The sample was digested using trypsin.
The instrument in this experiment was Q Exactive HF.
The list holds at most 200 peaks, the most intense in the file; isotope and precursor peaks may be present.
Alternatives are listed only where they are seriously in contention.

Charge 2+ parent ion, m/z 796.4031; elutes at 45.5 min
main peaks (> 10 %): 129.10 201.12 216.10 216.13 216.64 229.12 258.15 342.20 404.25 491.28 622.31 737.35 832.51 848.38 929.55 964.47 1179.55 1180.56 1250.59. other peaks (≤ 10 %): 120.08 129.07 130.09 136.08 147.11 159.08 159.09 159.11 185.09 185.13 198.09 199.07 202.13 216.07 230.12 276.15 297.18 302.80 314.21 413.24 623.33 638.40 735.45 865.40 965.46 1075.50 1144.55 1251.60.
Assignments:
y1 +K	147.11
y2 +E	276.15
y3 +K	404.25
y4 +S	491.28
y5 +M	622.31
y6 +D	737.35
y7 +Q	865.40
y8 +V	964.47
y10 +SQ	1179.55
y11 +A	1250.59
b2 +DI	229.12
b3 +L	342.20
b4 +A	413.24
y1-H2O	129.10
y1-NH3	130.09
y2-H2O	258.15
y7-NH3	848.38
y9-NH3	1075.50
a2	201.12
a3	314.21
internal-AS	159.08
internal-LA	185.13
internal-SQ-H2O	198.09
internal-SQ	216.10
internal-SK	216.13
a2 M+1	202.13
b2 M+1	230.12
y10 M+1	1180.56
y11 M+1	1251.60
Peptide: DILASQVQDMSKEK (low) / DLLASQVQDMSKEK (low)
Measured neutral mass: 1590.792 Da